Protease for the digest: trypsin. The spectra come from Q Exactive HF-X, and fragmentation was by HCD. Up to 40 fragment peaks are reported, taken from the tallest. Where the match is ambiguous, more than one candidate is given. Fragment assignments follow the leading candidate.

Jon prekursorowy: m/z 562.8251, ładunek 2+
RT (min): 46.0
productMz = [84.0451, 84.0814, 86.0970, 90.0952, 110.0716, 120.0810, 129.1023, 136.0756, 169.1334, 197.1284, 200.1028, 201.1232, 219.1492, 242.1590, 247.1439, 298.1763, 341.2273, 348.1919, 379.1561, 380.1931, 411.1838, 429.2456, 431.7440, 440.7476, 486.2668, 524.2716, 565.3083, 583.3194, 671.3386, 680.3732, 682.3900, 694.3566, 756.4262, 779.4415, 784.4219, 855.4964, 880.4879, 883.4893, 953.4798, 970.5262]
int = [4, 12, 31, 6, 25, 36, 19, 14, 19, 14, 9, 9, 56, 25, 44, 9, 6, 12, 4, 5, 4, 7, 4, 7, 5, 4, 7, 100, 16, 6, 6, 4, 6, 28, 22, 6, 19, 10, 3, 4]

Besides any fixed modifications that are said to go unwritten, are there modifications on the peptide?
Yes. Mods: a heavy SILAC label on R1 and a heavy SILAC label on K9.

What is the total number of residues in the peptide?
9 residues long.

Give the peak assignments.
y2	242.1590
y3	341.2273
b3	411.1838
b4	524.2716
b5	671.3386
b6	784.4219
b7	883.4893
b8	970.5262
y4-NH3^2	219.1492
a6	756.4262
a7	855.4964
E-H2O immonium	84.0451
L/I immonium	86.0970
F immonium	120.0810

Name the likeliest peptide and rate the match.
R[+10.0083]EDLFIVSK[+8.0142]
Est. probability: 0.99

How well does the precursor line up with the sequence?
The calculated m/z comes out at 562.8251, for an error of 0.0 ppm.